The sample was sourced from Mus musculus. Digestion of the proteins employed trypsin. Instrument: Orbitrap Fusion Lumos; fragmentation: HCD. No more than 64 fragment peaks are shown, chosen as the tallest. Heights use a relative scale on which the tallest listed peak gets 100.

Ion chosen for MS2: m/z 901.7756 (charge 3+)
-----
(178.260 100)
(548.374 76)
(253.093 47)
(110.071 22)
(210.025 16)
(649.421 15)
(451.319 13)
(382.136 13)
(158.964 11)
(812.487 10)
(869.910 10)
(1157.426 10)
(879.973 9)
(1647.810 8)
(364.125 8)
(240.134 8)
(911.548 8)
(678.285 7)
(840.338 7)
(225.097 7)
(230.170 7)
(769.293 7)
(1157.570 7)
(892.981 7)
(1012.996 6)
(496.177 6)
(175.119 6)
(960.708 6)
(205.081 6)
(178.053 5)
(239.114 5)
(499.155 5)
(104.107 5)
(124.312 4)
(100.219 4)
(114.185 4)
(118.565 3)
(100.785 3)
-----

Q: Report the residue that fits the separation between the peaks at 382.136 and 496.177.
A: The step is 114.041; asparagine (N) has residue mass 114.043 and matches it.

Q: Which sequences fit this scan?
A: DHENC[Carbamidomethyl]ISGEDITHNGIVYTPK[TMTpro]
Match confidence: 99%

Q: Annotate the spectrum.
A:
548.374,y2
253.093,b2
110.071,imm H
649.421,y3
451.319,y1
382.136,b3
812.487,y4
1157.426,b10
364.125,b3-H2O
911.548,y5
840.338,b15++
225.097,a2
769.293,b6
496.177,b4
239.114,internal TH

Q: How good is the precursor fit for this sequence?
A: Referenced to the computed m/z of 901.7716, the error is +4.4 ppm.

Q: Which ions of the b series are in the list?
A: b2, b3, b4, b6, b10 and b15.

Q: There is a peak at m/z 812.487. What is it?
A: The ion y4 gives the peak at m/z 812.487; it corresponds to the last 4 residues (YTPK), charge 1+.

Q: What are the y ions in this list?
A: y1, y2, y3, y4 and y5.